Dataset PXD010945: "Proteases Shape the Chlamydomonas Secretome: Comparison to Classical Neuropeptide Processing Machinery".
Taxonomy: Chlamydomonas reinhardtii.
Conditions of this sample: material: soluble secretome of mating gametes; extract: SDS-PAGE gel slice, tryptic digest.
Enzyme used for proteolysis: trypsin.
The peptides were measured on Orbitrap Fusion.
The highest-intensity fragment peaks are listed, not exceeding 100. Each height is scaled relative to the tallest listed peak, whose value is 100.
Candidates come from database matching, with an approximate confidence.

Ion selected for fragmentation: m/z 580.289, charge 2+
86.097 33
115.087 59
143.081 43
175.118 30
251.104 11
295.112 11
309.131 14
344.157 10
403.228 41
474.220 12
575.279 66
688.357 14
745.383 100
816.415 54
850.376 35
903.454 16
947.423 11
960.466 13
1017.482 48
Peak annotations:
  175.118 y1
  403.228 y3
  575.279 y5
  688.357 y6
  745.383 y7
  816.415 y8
  903.454 y9
  960.466 y10
  1017.482 y11
  143.081 b2
  344.157 b5
  115.087 a2
  86.097 imm L/I
Call: AAGGSAGLGDVER
Reliability: 99%
Mods: none
Molecular formula: C46H78N16O19
Calculated mass: 1158.5629 Da
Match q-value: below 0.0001
Protein match: Helicase C-terminal domain-containing protein (CHLRE_03g213649v5, A0A2K3DZY6)
Residues: 304-316
Organism: Chlamydomonas reinhardtii
Precursor neutral mass: 1158.563 Da
Stretches of unproven order: G9-D10, V11-E12